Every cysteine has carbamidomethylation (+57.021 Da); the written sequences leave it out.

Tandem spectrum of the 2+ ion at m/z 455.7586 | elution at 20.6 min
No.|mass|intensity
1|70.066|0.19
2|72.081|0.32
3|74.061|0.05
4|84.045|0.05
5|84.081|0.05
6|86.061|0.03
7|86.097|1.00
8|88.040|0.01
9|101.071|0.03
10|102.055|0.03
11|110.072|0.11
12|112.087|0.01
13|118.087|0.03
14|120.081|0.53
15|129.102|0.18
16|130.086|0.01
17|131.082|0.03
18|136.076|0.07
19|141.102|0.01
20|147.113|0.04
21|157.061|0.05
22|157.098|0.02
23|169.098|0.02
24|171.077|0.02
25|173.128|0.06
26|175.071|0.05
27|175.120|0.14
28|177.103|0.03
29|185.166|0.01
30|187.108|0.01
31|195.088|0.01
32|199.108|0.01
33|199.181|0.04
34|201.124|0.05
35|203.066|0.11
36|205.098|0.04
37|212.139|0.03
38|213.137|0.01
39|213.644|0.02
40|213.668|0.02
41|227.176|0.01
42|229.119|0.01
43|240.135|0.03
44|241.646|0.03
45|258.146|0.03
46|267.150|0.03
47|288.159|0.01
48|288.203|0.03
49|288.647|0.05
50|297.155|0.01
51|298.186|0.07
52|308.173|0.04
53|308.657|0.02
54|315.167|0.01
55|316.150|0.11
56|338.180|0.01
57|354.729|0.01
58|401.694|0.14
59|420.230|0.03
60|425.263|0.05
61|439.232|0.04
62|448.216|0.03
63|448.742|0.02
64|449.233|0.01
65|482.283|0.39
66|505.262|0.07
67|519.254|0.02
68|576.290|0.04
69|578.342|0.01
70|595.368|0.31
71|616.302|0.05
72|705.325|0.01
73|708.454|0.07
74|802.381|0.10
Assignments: 175.120 y1+ | 288.203 y2+ | 425.263 y3+ | 482.283 y4+ | 241.646 y4++ | 595.368 y5+ | 298.186 y5++ | 708.454 y6+ | 354.729 y6++ | 203.066 b2+ | 316.150 b3+ | 578.342 y5-NH3+ | 175.071 a2+ | 288.159 a3+ | 195.088 int GH | 199.181 int IL-CO | 201.124 int DI-CO | 227.176 int IL | 229.119 int DI | 308.173 int LGH | 86.097 imm(L/I) | 88.040 imm(D) | 110.072 imm(H) | 112.087 imm(R-NH3)
Interpretation: SDILGHLR - near certain
Formula: C39H67N13O12; Calculated monoisotopic mass: 909.5032 Da; Precursor mass error: -0.6 ppm; Share of listed intensity explained: 49%; Backbone bonds with an ion: 6 of 7; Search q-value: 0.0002; Protein's organism: Homo sapiens; Measured neutral mass: 909.503 Da; Residues whose order the peaks leave open: S1-D2

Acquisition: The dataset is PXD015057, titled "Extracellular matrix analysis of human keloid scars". Organism of origin: Homo sapiens. Experimental condition: material: dermis (de-epithelialized skin); extract: 0.5 M sodium chloride (loosely bound ECM fraction). Digestion enzyme: trypsin. Instrument | Q Exactive.